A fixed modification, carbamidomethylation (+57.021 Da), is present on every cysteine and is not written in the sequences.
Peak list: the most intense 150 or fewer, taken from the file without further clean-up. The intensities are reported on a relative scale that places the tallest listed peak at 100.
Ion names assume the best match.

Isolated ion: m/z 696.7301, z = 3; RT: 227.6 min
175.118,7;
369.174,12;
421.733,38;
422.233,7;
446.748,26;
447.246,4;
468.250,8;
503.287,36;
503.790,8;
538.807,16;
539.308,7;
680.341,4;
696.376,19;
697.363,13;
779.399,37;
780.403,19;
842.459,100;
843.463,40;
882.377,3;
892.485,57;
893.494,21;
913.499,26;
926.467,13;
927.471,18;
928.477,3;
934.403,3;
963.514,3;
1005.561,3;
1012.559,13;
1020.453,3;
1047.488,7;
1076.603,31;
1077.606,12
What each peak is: y8 at 842.459; y8 2+ at 421.733; y9 +A at 913.499; y10 +V at 1012.559; b8 at 779.399; b9 +L at 892.485; b9 2+ at 446.748; b10 +L at 1005.561; b10 2+ at 503.287; b11 +A at 1076.603; b11 2+ at 538.807; internal PAAE at 369.174; y8 2+ isotope at 422.233; b9 2+ isotope at 447.246; b10 2+ isotope at 503.790; b11 2+ isotope at 539.308; b8 isotope at 780.403; y8 isotope at 843.463; b9 isotope at 893.494; b11 isotope at 1077.606
Ranking:
  GLGHTLAELLAVAPAAEVVEK: strong
Modifications: none
Calculated mass: 2087.1627 Da
Precursor error: +2.8 ppm
Cleavages seen: 6 of 20
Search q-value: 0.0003
Protein match: Hydrolase, isochorismatase family (PP_3806, Q88GB8)
Taxon: Pseudomonas putida
Observed mass: 2087.168 Da

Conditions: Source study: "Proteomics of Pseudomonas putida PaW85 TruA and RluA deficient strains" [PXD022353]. Sample origin: Pseudomonas putida KT2440. Sample conditions: strain: PaW85 (KT2440 isogenic); material: whole cells; genotype: truA deletion; medium: M9 glucose + casamino acids; time: mid-log phase. Digest: trypsin. Run on LTQ Orbitrap XL.